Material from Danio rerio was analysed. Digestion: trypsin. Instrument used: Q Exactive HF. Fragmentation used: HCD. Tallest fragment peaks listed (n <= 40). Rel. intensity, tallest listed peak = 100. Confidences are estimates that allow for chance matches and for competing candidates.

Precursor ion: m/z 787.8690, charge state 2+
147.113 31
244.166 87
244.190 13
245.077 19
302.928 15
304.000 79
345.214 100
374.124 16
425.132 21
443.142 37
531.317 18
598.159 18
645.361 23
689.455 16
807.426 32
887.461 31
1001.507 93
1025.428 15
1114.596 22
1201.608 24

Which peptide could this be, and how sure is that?
EDESLNNQNSVTPK
Conf.: near certain, 99%
Alternatives: none in contention

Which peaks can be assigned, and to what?
147.113 -> y1; 244.166 -> y2; 245.077 -> b2; 345.214 -> y3; 374.124 -> b3; 443.142 -> b4-H2O; 531.317 -> y5; 645.361 -> y6; 887.461 -> y8; 1001.507 -> y9; 1114.596 -> y10; 1201.608 -> y11

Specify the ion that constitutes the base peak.
For m/z 345.214, the assignment is y3: the last 3 residues (TPK), charge 1+.